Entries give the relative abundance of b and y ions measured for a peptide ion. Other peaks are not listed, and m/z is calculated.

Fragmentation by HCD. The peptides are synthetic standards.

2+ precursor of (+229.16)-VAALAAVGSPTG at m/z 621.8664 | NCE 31
[274.140 100] (y(3))
[726.471 57] (b(6))
[655.434 31] (b(5))
[969.593 31] (b(9))
[825.540 30] (b(7))
[882.561 21] (b(8))
[584.397 17] (b(4))
[471.313 9] (b(3))
[177.087 7] (y(2))
[361.172 7] (y(4))
[329.239 3] (b(1))
[400.276 3] (b(2))
[418.193 3] (y(5))
[517.262 2] (y(6))

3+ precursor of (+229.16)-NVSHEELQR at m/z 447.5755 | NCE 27
[674.347 100] (y(5))
[530.314 85] (b(3))
[334.190 70] (b(4)^2+)
[545.304 67] (y(4))
[398.711 63] (b(5)^2+)
[406.206 59] (y(6)^2+)
[463.232 48] (b(6)^2+)
[443.282 33] (b(2))
[175.119 26] (y(1))
[416.262 19] (y(3))
[519.775 19] (b(7)^2+)
[344.213 15] (b(1))
[667.372 11] (b(4))
[811.406 11] (y(6))
[303.178 7] (y(2))
[449.723 7] (y(7)^2+)
[583.804 7] (b(8)^2+)

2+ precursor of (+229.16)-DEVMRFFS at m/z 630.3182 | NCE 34
[430.729 100] (b(5)^2+)
[345.197 70] (b(1))
[573.308 65] (b(3))
[577.797 51] (b(7)^2+)
[474.240 45] (b(2))
[915.439 39] (y(7))
[704.349 31] (b(4))
[504.263 27] (b(6)^2+)
[786.397 22] (y(6))
[253.118 15] (y(2))